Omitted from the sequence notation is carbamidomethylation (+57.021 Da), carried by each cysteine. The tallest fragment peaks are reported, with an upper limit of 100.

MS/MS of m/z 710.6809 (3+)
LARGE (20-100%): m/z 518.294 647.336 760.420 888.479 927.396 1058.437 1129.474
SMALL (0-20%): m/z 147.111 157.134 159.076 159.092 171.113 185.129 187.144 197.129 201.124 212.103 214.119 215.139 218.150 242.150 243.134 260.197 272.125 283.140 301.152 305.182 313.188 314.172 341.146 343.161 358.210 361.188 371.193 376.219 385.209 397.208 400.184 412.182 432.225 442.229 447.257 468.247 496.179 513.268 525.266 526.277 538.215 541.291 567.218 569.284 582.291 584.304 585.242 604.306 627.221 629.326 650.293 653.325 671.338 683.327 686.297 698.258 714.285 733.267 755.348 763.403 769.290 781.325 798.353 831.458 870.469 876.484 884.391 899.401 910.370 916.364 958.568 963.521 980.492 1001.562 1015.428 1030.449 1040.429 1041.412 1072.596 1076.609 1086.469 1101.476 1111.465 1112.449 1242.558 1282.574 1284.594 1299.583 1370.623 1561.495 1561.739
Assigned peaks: 147.111 y1 +K, 218.150 y2 +A, 305.182 y3 +S, 376.219 y4 +A, 447.257 y5 +A, 518.294 y6 +A, 647.336 y7 +E, 760.420 y8 +I, 831.458 y9 +A, 888.479 y10 +G, 1001.562 y11 +L, 1072.596 y12 +A, 214.119 b2 +[Carbamyl]-GI, 361.188 b3 +F, 432.225 b4 +A, 569.284 b5 +H, 683.327 b6 +N, 798.353 b7 +D, 927.396 b8 +E, 1058.437 b9 +M, 1129.474 b10 +A, 1242.558 b11 +L, 1299.583 b12 +G, 650.293 b12++, 1370.623 b13 +A, 201.124 y2-NH3, 358.210 y4-H2O, 629.326 y7-H2O, 870.469 y10-H2O, 781.325 b7-NH3, 910.370 b8-NH3, 1040.429 b9-H2O, 1041.412 b9-NH3, 1111.465 b10-H2O, 1112.449 b10-NH3, 541.291 a5, 899.401 a8, 1030.449 a9, 1101.476 a10, 157.134 int AL-CO, 159.076 int AS, 171.113 int LG, 185.129 int AL, 215.139 int IE-CO, 242.150 int ALG, 243.134 int IE, 272.125 int EAA, 301.152 int AAAS, 313.188 int ALGA, 314.172 int AIE, 343.161 int EAAA, 371.193 int GAIE, 385.209 int AIEA, 496.179 int HNDE
Peptide candidates:
1. [Carbamyl]-GIFAHNDEMALGAIEAAASAK (confidence 85%)
PTMs: carbamylation on the N-terminus
Chemical formula: C91H144N26O31S
Theoretical neutral mass: 2129.0212 Da
Intensity explained: 85%
Precursor neutral mass: 2129.021 Da
Residues the ladder does not order: G1-I2

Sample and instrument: Conditions of this sample: organism: Treponema phagedenis; material: cell pellet. The protease used was trypsin. Tandem mass spectra were obtained on Q Exactive.